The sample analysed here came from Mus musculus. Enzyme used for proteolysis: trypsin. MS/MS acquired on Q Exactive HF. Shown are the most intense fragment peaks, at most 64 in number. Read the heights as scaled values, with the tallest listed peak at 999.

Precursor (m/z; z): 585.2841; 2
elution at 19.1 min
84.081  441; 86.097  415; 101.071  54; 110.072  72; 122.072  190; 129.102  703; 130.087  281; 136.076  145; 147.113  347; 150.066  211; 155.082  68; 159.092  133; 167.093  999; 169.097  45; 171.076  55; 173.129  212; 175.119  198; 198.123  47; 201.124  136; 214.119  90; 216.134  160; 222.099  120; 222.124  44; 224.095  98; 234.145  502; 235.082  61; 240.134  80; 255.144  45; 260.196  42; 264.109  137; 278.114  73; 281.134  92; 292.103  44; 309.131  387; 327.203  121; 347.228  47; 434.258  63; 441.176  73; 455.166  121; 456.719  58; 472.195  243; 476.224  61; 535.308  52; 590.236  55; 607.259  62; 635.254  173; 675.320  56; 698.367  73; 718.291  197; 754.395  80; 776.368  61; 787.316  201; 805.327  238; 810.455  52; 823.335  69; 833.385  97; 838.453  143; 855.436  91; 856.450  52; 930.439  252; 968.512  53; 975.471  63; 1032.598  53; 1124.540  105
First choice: (cam)-HNYYTSISK
Match confidence: moderate
Alternative assignments: H(cam)NYYTSISK [very weak]
Localization is not certain.
Protein match: Phosphoglycerate mutase 2 (Pgam2, O70250); Protein positions: 130-138; Precursor neutral mass: 1168.554 Da
Fragment assignments for the leading candidate: 84.081 (immonium K-NH3) | 86.097 (immonium L/I) | 110.072 (immonium H) | 129.102 (y1-H2O) | 130.087 (y1-NH3) | 136.076 (immonium Y) | 147.113 (y1) | 167.093 (a1) | 173.129 (internal SI-CO) | 201.124 (internal SI) | 216.134 (y2-H2O) | 234.145 (y2) | 278.114 (internal NY) | 281.134 (a2) | 292.103 (b2-NH3) | 309.131 (b2) | 347.228 (y3) | 434.258 (y4) | 441.176 (internal NYY) | 455.166 (b3-NH3) | 472.195 (b3) | 535.308 (y5) | 607.259 (a4) | 635.254 (b4) | 698.367 (y6) | 718.291 (b5-H2O) | 805.327 (b6-H2O) | 823.335 (b6) | 975.471 (y8)